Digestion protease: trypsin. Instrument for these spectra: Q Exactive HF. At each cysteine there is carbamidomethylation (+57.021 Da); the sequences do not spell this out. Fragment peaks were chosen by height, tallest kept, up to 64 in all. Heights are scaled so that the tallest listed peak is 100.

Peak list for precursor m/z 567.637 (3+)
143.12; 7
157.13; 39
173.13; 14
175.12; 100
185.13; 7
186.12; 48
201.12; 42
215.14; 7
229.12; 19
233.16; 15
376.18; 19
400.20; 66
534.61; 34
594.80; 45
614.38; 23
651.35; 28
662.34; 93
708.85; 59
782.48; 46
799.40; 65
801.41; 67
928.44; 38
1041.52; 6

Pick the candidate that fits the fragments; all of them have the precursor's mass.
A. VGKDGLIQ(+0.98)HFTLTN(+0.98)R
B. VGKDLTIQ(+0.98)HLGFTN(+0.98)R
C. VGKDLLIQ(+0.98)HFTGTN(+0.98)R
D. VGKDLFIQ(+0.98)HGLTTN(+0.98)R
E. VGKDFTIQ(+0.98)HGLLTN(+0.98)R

Option D. Counting the matched b and y ions gives 4 for A, 5 for B, 5 for C, 10 for D and 4 for E.

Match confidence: near certain, 99%
Annotation: 175.12 [y1] | 662.34 [y6] | 801.41 [y14^2] | 400.20 [y7^2] | 799.40 [y7] | 708.85 [y12^2] | 186.12 [int. GK] | 594.80 [y10^2] | 201.12 [int. DL-28] | 928.44 [y8] | 534.61 [y14^3] | 651.35 [y11^2] | 229.12 [int. DL] | 376.18 [int. DLF] | 215.14 [int. LT] | 1041.52 [y9]